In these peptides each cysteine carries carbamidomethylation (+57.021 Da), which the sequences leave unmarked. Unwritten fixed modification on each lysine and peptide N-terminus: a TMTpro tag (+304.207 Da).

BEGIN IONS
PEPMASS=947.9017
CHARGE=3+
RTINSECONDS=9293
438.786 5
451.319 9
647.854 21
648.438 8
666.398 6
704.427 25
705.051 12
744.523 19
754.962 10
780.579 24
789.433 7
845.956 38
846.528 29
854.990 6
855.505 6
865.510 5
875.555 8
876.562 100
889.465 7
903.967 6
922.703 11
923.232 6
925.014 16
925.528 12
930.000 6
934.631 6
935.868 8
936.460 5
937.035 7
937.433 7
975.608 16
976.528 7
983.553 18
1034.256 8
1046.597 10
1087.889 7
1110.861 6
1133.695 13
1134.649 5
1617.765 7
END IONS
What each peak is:
451.319  y1 +K
666.398  y3 +SQ
876.562  y5 +PI
438.786  y5(2+)
975.608  y6 +V
1133.695  y8 +SA
744.523  b4
ID: VLNLPPENLITSISAVPISQK
Confidence in the match: 0.90
Modifications: only the fixed ones | Formula: C117[13C]14H223N27[15N]4O37 | Monoisotopic mass: 2840.6872 Da | Share of listed intensity explained: 32% | Protein match: Probable arginine--tRNA ligase, mitochondrial (RARS2, Q5T160) | Neutral mass: 2840.683 Da

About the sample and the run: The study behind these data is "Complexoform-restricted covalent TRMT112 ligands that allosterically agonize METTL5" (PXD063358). Sampled organism(s): Homo sapiens. Chemical proteomic (activity-based protein profiling) study of bicyclopyrrolidine acrylamide stereoprobes to find proteins they engage stereoselectively in human cancer cells, leading to a TRMT112 ligand that acts only in the METTL5 complex. These runs are fractions of one TMT multiplex from protein-directed ABPP in Ramos cells pretreated with non-alkyne competitors or DMSO and then with stereomatched alkyne probes. Protein digestion was performed with trypsin. Fragmentation by CID.